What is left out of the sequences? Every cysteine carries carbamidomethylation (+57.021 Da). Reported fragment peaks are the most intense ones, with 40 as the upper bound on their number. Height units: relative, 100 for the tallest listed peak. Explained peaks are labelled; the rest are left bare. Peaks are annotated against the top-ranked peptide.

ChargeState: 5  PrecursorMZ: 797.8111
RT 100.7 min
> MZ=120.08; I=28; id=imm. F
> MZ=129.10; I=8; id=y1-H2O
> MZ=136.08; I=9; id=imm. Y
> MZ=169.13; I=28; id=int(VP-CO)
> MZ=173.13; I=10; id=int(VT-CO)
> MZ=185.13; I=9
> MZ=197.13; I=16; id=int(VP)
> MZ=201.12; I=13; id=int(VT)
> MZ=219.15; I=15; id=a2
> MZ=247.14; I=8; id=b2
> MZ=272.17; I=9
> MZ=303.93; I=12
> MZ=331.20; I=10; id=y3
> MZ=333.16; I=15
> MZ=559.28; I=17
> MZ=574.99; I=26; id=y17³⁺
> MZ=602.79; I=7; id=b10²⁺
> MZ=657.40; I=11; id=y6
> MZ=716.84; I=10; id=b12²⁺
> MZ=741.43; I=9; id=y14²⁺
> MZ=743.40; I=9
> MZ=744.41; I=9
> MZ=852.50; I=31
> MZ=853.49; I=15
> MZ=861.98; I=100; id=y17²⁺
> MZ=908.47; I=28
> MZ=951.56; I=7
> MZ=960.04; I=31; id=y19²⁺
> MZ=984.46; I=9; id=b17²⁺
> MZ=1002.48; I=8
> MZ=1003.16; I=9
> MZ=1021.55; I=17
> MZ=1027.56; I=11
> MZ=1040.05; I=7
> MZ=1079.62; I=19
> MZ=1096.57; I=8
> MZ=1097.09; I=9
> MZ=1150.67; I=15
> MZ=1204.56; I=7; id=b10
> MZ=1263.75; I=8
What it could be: {"FVPREEGPYEVEVTYDGVPVPGSPFPLEAVAPTKPSK": "strong, 90%"}
Precursor mass error: -0.1 ppm
Explained intensity: 57%
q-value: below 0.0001
Observed mass: 3984.019 Da
Residues the ladder does not order: F1-V2, P3-E10, V11-E12, V13-G17, P19-V20, P21-S23, P24-A31, P32-K34, P35-K37

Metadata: Sample organism: Mus musculus. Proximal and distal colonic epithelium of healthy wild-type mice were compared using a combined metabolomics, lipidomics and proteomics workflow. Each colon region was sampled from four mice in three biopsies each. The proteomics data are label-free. The digest was prepared with trypsin. Data were collected with HCD fragmentation on Q Exactive HF-X.